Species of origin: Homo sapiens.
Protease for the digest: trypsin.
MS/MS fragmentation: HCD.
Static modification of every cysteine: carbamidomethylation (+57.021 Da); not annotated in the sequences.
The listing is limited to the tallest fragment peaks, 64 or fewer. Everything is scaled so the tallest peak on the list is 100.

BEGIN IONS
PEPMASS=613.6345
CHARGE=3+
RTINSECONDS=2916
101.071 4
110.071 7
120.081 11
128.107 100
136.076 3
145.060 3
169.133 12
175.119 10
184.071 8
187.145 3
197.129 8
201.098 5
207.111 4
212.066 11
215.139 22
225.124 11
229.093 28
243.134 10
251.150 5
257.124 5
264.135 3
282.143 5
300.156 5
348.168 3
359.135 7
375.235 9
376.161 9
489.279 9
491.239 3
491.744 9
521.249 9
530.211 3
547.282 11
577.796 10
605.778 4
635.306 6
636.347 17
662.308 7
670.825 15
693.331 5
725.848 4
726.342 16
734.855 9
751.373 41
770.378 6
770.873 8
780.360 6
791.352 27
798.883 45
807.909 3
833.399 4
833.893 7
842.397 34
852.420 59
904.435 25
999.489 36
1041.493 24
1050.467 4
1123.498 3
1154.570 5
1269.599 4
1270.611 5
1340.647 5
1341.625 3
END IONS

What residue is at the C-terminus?
That is arginine (R).

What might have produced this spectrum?
* (ac)-LSGAQADLHIEDGDSIR	0.99

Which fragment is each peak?
ion	m/z
immonium Q	101.071
immonium H	110.071
a1	128.107
int SG	145.060
y1	175.119
a2	215.139
b2-H2O	225.124
b2	243.134
int LH	251.150
int GAQ	257.124
b3-H2O	282.143
b3	300.156
y3	375.235
y9++	521.249
y5	547.282
y10++	577.796
y11++	635.306
y6	662.308
y12++	670.825
y13-H2O++	725.848
y13-NH3++	726.342
y13++	734.855
y14++	770.378
y14++ M+1	770.873
y7	791.352
y15++	798.883
y16-H2O++	833.399
y16-NH3++	833.893
y16++	842.397
y8	904.435
y9	1041.493
y10	1154.570
y11	1269.599
y11 M+1	1270.611
y12	1340.647

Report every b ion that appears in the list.
b2 and b3.

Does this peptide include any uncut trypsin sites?
No missed cleavages.

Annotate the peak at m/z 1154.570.
m/z 1154.570 is y10: the last 10 residues (LHIEDGDSIR), charge 1+.